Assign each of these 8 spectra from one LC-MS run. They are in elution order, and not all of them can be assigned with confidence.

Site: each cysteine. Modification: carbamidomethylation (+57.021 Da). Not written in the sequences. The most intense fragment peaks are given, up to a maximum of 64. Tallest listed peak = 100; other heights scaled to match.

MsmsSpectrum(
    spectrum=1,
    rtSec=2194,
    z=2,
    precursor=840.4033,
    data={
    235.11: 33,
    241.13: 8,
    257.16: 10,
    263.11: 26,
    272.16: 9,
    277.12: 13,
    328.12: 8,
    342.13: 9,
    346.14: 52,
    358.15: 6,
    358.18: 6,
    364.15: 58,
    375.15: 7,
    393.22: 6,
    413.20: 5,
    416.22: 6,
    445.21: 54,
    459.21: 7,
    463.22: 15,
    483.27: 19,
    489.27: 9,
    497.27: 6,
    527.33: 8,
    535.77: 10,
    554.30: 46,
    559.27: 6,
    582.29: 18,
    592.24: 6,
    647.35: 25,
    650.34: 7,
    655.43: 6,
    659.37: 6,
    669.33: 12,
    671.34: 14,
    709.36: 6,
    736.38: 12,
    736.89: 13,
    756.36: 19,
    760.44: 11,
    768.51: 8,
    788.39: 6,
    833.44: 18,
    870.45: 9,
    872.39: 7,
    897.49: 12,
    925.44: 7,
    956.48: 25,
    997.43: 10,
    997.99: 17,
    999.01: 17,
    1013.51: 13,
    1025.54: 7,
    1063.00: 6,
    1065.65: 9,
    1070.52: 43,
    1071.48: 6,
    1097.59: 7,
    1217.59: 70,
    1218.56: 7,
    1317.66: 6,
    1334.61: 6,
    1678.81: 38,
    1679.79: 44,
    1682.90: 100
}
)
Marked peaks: y4 at 483.27 | y5 +A at 554.30 | y6 +N[Deamidated] at 669.33 | y7 +S at 756.36 | y9 +SL at 956.48 | y10 +G at 1013.51 | y11 +G at 1070.52 | y11(2+) at 535.77 | y12 +F at 1217.59 | y14(2+) +TV at 709.36 | b2 +DF at 263.11 | b3 +T at 364.15 | b4 +V at 463.22 | b13 at 1334.61 | y2-H2O at 257.16 | b3-H2O at 346.14 | b4-H2O at 445.21 | a2 at 235.11
Peptide: DFTVFGGSLSN[Deamidated]AHAQK 0.99

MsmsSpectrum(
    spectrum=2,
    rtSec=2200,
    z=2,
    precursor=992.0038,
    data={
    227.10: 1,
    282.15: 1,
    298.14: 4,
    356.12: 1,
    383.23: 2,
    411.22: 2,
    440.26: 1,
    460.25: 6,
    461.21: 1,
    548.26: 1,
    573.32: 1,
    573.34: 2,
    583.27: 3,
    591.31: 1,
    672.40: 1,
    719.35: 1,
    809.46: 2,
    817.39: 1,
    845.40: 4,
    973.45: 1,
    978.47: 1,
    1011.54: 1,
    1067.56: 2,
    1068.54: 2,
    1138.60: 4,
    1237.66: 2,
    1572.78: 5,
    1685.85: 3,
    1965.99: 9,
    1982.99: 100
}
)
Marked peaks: y4 at 460.25 | y5 +L at 573.34 | y6 +V at 672.40 | y7 +H at 809.46 | y10 +GSN at 1067.56 | y11 +A at 1138.60 | y12 +V at 1237.66 | y15 +GDY at 1572.78 | y16 +I at 1685.85 | b2 +PE at 227.10 | b3 +A at 298.14 | b4 +I at 411.22 | b6 +GD at 583.27 | b8 +YV at 845.40 | a4 at 383.23 | p at 1982.99
Peptide: PEAIGDYVAGSNHVLPTSR 0.99

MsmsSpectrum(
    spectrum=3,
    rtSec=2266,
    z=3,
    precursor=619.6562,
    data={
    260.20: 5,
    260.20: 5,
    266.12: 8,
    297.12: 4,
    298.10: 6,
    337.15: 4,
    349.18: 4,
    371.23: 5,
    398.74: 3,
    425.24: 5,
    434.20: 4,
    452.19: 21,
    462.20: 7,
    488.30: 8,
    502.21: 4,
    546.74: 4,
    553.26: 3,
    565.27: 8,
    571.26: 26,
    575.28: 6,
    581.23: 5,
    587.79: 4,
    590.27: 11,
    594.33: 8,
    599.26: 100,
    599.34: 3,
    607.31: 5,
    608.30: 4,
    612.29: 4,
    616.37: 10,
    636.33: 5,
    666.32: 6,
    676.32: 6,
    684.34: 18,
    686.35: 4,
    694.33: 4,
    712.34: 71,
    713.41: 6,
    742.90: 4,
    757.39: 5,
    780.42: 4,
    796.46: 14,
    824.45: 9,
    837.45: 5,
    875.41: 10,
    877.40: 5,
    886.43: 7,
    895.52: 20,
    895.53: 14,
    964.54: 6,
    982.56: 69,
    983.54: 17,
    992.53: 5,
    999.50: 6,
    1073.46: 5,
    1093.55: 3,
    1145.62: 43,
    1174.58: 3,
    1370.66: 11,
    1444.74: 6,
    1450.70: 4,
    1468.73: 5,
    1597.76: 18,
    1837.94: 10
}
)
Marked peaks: y2 +LK at 260.20 | y4 +VE at 488.30 | y5 +Q at 616.37 | y6 +P at 713.41 | y7 +T[Dehydrated] at 796.46 | y7(2+) at 398.74 | y8 +V at 895.52 | y9 +S at 982.56 | y10 +Y at 1145.62 | b2 +HQ at 266.12 | b4 +AD at 452.19 | b5 +F at 599.26 | b6 +I at 712.34 | b7 +Y at 875.41 | b13 at 1468.73 | b14 +E at 1597.76 | y3-H2O at 371.23 | y5-NH3 at 599.34 | y9-H2O at 964.54 | b6-H2O at 694.33 | b11-H2O(2+) at 612.29 | b12-H2O(2+) at 676.32 | b13-H2O at 1450.70 | a5 at 571.26 | a6 at 684.34
Peptide: HQADFIYSVT[Dehydrated]PQVELK 0.90

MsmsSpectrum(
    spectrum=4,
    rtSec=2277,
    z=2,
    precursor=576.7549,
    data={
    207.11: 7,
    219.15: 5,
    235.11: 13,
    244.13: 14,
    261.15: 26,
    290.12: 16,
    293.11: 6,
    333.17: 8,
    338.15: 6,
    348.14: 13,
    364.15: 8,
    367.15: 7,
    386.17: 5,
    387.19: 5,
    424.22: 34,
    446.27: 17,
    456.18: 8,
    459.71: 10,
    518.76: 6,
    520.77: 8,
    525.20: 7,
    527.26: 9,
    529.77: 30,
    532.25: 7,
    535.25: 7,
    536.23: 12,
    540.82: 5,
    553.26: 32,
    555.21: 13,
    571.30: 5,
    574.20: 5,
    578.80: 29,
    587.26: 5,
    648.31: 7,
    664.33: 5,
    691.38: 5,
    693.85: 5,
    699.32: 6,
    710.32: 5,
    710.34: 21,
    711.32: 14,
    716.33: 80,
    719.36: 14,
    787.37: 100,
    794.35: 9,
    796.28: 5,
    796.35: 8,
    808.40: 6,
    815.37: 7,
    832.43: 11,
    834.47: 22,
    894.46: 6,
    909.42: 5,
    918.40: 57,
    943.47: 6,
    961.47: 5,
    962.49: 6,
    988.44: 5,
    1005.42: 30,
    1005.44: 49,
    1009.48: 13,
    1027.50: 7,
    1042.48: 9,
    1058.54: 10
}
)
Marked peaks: y2 +NK at 261.15 | y3 +Y at 424.22 | y4 +E at 553.26 | y5 +Y at 716.33 | y6 +A at 787.37 | y7 +M at 918.40 | y7(2+) at 459.71 | y8 +S at 1005.44 | b2 +FS at 235.11 | y2-NH3 at 244.13 | y4-H2O at 535.25 | y4-NH3 at 536.23 | b3-H2O at 348.14 | a2 at 207.11 | a3 at 338.15 | internal SMA at 290.12 | internal YEY at 456.18
Peptide: FSMAYEYNK 0.99

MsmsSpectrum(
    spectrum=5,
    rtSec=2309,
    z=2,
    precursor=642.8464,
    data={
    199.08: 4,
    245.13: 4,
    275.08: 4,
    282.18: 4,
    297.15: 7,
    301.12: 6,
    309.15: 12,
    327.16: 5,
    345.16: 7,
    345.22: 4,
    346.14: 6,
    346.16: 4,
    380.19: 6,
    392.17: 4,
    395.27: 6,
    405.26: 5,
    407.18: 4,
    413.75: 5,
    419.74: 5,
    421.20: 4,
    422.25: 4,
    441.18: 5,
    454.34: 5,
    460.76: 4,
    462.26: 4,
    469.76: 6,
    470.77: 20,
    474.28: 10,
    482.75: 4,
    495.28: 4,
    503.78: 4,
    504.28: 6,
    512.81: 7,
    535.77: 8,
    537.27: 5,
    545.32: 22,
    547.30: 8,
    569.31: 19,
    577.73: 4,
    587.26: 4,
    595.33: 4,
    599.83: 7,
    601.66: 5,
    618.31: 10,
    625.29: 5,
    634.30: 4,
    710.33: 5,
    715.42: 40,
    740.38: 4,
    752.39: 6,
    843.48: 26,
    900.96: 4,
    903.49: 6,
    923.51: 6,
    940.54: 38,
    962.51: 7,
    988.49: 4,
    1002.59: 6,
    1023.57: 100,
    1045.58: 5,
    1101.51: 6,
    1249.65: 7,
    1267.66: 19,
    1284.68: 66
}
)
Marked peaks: y3 +LWR at 474.28 | y4 +A at 545.32 | y6 +AV at 715.42 | y7 +Q at 843.48 | y7(2+) at 422.25 | y8 +P at 940.54 | y8(2+) at 470.77 | y9 +T[Dehydrated] at 1023.57 | y10(2+) +N at 569.31 | b3 +FNT[Dehydrated] at 345.16 | b7 at 740.38 | y8-NH3 at 923.51 | y8-NH3(2+) at 462.26 | y9-NH3(2+) at 503.78 | p at 1284.68 | internal PQA at 297.15 | internal T[Dehydrated]PQ at 309.15 | internal T[Dehydrated]PQA at 380.19
Peptide: FNT[Dehydrated]PQAVALWR 0.90

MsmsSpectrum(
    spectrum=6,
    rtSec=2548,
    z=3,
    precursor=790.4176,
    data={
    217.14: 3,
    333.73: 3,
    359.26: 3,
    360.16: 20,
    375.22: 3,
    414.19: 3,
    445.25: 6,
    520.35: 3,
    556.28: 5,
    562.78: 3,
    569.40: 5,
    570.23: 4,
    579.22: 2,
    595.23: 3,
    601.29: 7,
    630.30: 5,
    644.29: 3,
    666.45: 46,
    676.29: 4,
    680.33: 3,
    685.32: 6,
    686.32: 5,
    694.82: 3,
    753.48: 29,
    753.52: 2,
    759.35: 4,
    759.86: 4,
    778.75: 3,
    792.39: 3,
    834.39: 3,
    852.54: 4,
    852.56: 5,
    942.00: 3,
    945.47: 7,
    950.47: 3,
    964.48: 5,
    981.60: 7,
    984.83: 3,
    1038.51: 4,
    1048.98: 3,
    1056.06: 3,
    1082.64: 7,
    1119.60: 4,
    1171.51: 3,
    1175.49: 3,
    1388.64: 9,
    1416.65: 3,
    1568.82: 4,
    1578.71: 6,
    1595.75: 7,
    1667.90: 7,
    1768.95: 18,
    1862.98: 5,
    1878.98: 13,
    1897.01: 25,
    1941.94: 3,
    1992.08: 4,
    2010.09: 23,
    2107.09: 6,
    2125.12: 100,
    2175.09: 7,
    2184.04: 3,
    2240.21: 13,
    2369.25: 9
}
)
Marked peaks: y3 +LVK at 359.26 | y5 +PL at 569.40 | y6 +P at 666.45 | y6(2+) at 333.73 | y7 +S at 753.48 | y8 +V at 852.56 | y9 +E at 981.60 | y10 +T at 1082.64 | y14 at 1568.82 | y15 +V at 1667.90 | y16 +T at 1768.95 | y17 +Q at 1897.01 | y18 +L at 2010.09 | y19 +D at 2125.12 | y20(2+) +L at 1119.60 | b3 +MLD at 360.16 | b5 +LQ at 601.29 | b10(2+) at 562.78 | b11(2+) +Y at 644.29 | b12 +T at 1388.64 | b12(2+) at 694.82 | b13(2+) +E at 759.35 | y17-H2O at 1878.98 | y18-H2O at 1992.08 | y19-H2O at 2107.09 | b6-NH3 at 685.32 | b12-NH3(2+) at 686.32 | a2 at 217.14 | internal PPLLV at 520.35 | b13(2+) iso1 at 759.86
Peptide: MLDLQTVEHGYTEVSPPLLVK 0.99

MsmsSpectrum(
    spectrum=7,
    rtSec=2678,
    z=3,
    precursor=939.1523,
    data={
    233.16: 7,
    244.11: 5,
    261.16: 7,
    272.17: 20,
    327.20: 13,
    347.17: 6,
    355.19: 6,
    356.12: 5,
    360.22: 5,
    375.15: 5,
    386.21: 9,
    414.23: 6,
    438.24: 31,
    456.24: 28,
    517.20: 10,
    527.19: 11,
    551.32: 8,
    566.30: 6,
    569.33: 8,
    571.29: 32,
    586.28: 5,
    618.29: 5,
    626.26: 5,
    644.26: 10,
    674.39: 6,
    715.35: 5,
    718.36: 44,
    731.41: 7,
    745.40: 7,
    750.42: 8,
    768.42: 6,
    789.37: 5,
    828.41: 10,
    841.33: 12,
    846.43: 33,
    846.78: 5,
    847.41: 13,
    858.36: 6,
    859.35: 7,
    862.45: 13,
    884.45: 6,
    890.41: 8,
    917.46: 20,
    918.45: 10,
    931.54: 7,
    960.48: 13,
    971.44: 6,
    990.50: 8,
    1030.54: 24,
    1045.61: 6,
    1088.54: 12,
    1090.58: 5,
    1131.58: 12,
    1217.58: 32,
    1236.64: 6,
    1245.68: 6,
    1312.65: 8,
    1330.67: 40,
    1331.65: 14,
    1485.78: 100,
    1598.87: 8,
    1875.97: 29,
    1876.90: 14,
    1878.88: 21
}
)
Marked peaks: y2 +PR at 272.17 | y3 +N at 386.21 | y5 +NA at 571.29 | y6 +F at 718.36 | y8 +AQ at 917.46 | y9 +L at 1030.54 | y10 +T at 1131.58 | y10(2+) at 566.30 | y14 at 1485.78 | y15 +I at 1598.87 | b2 +FI at 261.16 | b3 +V at 360.22 | b8 at 846.43 | b9 +N at 960.48 | b10 +Q at 1088.54 | b11 +E at 1217.58 | b12 +I at 1330.67 | b7-H2O at 715.35 | b8-H2O at 828.41 | b12-H2O at 1312.65 | a2 at 233.16 | internal AQF at 347.17 | internal TLAQ at 414.23 | internal PGSLT at 456.24 | internal PGSLTL at 569.33
Peptide: FIVN[Deamidated]GSNINQEIPGSLTLAQFNANPR 0.65 or FIVNGSN[Deamidated]INQEIPGSLTLAQFNANPR 0.15 or FIVNGSNIN[Deamidated]QEIPGSLTLAQFNANPR 0.10
These differ only in where the modification sits.

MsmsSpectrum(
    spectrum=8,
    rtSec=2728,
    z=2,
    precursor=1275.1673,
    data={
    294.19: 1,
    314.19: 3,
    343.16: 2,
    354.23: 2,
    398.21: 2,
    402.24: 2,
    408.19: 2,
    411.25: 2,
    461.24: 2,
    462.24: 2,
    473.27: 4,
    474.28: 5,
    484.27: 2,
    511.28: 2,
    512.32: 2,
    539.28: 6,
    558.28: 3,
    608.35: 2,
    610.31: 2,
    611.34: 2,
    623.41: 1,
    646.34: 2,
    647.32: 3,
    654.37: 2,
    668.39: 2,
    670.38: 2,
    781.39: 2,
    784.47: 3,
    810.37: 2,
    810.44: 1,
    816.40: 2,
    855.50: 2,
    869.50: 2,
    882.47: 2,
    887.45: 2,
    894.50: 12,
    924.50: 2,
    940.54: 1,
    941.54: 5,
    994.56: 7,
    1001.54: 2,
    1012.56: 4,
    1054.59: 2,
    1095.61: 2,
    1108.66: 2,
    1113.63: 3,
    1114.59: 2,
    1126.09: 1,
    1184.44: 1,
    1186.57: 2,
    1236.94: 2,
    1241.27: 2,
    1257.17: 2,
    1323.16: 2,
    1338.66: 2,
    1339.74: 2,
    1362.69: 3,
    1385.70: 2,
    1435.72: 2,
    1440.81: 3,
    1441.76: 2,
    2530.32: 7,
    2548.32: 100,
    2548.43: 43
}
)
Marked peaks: y4 at 461.24 | y6 +NA at 646.34 | y12 at 1338.66 | y13 +P at 1435.72 | b7 at 670.38 | b10 +LAS at 941.54 | b11 +A at 1012.56 | b12 +T at 1113.63 | b6-H2O at 539.28 | b11-H2O at 994.56 | b12-H2O at 1095.61 | p at 2548.32
Peptide: IEGASVLLASATPSLESLYNAQTGR via the M+1 peak 0.90

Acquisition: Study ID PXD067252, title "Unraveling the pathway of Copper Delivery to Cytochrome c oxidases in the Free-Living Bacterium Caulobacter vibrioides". The sample under study is from Caulobacter vibrioides NA1000. Recorded for this sample: strain: NA1000; material: whole cells. Proteolytic enzyme: trypsin. The experiment used timsTOF Pro as its mass spectrometer.